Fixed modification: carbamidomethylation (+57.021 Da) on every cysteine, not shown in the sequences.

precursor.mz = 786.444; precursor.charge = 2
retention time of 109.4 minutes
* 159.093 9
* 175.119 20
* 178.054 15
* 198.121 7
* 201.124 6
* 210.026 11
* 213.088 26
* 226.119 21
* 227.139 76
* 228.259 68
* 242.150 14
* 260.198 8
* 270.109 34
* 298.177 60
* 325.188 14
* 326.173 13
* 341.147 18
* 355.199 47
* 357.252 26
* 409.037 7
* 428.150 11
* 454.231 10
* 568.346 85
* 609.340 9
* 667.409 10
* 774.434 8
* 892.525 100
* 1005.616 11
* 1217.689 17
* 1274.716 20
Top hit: (ac)-ALAGPDLPQVPNPLK
Confidence: 0.99
Formula: C72H118N18O21
Backbone bonds with an ion: 9 of 14
Peak annotations: 213.088 -> int. PD | 226.119 -> int. PQ | 227.139 -> b2 | 242.150 -> int. LAG | 260.198 -> y2 | 270.109 -> int. GPD | 298.177 -> b3 | 325.188 -> int. PQV | 326.173 -> int. PDL | 341.147 -> int. AGPD | 355.199 -> b4 | 357.252 -> y3 | 454.231 -> int. DLPQ | 568.346 -> y5 | 609.340 -> y11²⁺ | 667.409 -> y6 | 892.525 -> y8 | 1005.616 -> y9 | 1217.689 -> y11 | 1274.716 -> y12

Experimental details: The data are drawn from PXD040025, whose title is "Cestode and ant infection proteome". The origin of the sample is Temnothorax nylanderi. Digestion: trypsin. Measured on Q Exactive HF (HCD).